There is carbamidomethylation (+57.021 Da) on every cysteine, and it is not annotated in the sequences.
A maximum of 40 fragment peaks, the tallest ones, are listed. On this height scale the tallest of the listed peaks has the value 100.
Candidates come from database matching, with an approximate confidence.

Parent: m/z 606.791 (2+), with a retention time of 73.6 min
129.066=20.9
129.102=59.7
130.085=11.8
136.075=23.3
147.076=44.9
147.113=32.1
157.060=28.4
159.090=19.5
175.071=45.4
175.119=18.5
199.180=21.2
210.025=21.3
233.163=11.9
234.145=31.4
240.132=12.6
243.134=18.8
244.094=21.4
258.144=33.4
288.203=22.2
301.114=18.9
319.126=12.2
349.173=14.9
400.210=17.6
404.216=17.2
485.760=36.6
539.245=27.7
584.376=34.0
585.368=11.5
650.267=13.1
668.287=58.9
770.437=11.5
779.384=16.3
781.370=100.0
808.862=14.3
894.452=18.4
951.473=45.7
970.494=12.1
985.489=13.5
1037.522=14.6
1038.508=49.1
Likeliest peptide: SSSGLLEW[Trp->Kynurenin]DSK
Probability correct: 0.90
PTMs: oxidation to kynurenine on W8; Intensity explained: 67%; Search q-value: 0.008; Neutral mass: 1211.567 Da; Residues the ladder does not order: none
What each peak is: 147.11 (y1+), 234.15 (y2+), 349.17 (y3+), 539.25 (y4+), 668.29 (y5+), 781.37 (y6+), 894.45 (y7+), 951.47 (y8+), 1038.51 (y9+), 175.07 (b2+), 319.13 (b4+), 129.10 (y1-H2O+), 130.09 (y1-NH3+), 157.06 (b2-H2O+), 244.09 (b3-H2O+), 301.11 (b4-H2O+), 147.08 (a2+), 240.13 (SGL-H2O internal), 243.13 (LE internal), 258.14 (SGL internal), 159.09 (imm(W))

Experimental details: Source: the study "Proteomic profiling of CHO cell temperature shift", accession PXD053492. The biological source of the sample is Cricetulus griseus. Experimental condition: strain: CHO-K1 (monoclonal antibody producing); material: cells; medium: SFM-II; treatment: 37 °C (no shift). Protease for the digest: trypsin. Instrument = Orbitrap Eclipse; fragmentation = HCD.